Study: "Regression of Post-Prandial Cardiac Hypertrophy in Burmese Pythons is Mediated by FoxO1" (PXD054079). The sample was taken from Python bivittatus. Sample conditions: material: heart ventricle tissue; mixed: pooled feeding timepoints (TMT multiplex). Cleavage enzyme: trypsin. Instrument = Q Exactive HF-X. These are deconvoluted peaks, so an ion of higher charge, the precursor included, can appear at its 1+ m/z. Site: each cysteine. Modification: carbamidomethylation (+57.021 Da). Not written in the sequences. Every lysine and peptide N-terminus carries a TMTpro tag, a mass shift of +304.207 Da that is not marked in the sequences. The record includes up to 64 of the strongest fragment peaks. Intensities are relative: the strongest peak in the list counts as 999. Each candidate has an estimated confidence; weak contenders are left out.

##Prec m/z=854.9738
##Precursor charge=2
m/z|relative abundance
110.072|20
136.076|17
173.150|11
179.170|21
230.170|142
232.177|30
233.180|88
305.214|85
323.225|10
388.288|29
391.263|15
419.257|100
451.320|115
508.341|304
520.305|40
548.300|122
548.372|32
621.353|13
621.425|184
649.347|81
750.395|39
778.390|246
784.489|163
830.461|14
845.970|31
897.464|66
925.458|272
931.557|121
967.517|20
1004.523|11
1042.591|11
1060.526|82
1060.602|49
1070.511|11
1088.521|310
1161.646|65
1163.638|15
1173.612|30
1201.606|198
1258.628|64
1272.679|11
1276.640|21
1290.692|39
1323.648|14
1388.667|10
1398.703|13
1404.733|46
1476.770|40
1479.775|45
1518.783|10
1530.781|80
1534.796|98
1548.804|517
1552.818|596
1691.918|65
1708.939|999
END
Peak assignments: 451.320 y1 | 508.341 y2 | 621.425 y3 | 784.489 y4 | 931.557 y5 | 1060.602 y6 | 1161.646 y7 | 1290.692 y8 | 419.257 b1 | 548.300 b2 | 649.347 b3 | 778.390 b4 | 925.458 b5 | 1088.521 b6 | 1201.606 b7 | 1258.628 b8 | 1042.591 y6-H2O | 1272.679 y8-H2O | 1070.511 b6-H2O | 391.263 a1 | 520.305 a2 | 621.353 a3 | 750.395 a4 | 897.464 a5 | 1060.526 a6 | 1173.612 a7 | 845.970 precursor-H2O 2+ | 1708.939 precursor | 136.076 imm(Y) | 305.214 whole tag
Best hit: NETEFYLGK
How sure: 0.99
Molecular formula: C66[13C]14H123N13[15N]4O23
Calculated monoisotopic mass: 1707.9329 Da
Precursor error: +0.1 ppm
Matched intensity: 66%
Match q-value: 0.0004
From protein: Large ribosomal subunit protein eL33 (RPL35A, A0A9F3W0L4)
Location: 37-45
Measured neutral mass: 1707.933 Da